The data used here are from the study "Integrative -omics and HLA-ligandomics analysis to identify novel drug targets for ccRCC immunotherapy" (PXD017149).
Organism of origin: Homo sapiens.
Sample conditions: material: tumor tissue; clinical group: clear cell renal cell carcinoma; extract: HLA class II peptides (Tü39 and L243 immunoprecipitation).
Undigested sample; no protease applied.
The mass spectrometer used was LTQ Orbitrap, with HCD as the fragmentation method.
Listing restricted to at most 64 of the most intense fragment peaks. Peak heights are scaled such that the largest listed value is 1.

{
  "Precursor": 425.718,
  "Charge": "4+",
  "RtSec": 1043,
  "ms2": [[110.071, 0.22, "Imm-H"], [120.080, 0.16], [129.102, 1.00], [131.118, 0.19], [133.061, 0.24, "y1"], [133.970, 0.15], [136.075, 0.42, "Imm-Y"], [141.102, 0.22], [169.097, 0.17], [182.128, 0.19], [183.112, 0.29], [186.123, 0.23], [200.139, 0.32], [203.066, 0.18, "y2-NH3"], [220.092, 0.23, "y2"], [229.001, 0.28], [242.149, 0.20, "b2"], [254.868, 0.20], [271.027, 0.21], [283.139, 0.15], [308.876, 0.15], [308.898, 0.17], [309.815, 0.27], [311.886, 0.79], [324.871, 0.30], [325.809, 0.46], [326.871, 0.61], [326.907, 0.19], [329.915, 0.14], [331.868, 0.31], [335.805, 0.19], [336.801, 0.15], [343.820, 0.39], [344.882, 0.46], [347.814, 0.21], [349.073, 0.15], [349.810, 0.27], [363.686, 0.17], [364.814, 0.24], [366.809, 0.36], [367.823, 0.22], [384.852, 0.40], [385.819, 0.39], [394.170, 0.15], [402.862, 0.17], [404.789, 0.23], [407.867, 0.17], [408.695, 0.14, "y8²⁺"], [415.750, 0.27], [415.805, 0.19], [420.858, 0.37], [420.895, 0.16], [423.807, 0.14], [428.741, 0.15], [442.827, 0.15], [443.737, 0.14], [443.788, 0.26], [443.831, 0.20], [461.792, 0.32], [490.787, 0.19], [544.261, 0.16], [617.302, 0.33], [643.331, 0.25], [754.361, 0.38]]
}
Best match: IQVYSRHPAENGKSN
Confidence: strong, 90%
Modified residues: none
Formula: C72H114N24O24
Monoisotopic mass: 1698.8438 Da
Matched intensity: 10%
Bonds covered: 4 of 14
Protein: Beta-2-microglobulin (B2M, P61769)
Position in protein: 27-41
Protein's organism: Homo sapiens
Stretches of unproven order: I1-Q2, V3-H7, P8-K13